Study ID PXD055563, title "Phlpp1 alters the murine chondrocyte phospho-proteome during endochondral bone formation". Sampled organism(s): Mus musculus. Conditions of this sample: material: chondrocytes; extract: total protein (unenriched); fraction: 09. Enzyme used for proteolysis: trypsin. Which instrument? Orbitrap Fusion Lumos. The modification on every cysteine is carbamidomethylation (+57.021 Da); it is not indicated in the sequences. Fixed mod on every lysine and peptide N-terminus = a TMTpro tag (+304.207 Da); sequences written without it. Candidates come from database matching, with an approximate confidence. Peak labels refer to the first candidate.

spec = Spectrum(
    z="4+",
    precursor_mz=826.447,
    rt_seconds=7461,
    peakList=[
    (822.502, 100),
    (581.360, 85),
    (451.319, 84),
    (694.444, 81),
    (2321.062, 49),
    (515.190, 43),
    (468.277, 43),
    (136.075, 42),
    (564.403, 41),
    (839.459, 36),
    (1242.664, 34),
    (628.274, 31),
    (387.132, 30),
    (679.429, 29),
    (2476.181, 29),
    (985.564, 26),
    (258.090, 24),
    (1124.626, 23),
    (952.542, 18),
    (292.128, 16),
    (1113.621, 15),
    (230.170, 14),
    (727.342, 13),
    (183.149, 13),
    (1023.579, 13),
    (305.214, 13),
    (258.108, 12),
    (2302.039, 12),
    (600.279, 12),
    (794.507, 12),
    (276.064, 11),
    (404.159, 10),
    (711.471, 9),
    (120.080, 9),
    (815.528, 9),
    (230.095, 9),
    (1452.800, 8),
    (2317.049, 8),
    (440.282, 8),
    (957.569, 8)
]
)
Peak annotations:
ion	m/z
y1 +K	451.32
y2 +I	564.40
y3 +D	679.43
y4 +C	839.46
y5 +L	952.54
y6 +A	1023.58
y7 +T	1124.63
b1 +Y	468.28
b2 +L	581.36
b3 +L	694.44
b4 +Q	822.50
b5 +Y	985.56
b6 +Q	1113.62
b7 +E	1242.66
b9 +PI	1452.80
a1	440.28
a4	794.51
a5	957.57
PC-CO internal	230.10
PC internal	258.09
QE internal	258.11
CD internal	276.06
QY internal	292.13
PCE internal	387.13
PCEQ internal	515.19
PCEQL internal	628.27
PCEQLV internal	727.34
imm. Y	136.08
whole tag	305.21
Best match: YLLQYQEPIPCEQLVTALCDIK
Match probability: 0.99
Other candidates: none in contention
Formula: C137[13C]14H242N30[15N]4O43S2
Source protein: Proteasome subunit alpha type-4 (Psma4, Q9R1P0)
Protein positions: 97-118
Taxon: Mus musculus
Neutral mass: 3301.759 Da
Residues whose order the peaks leave open: P8-I9, P10-V15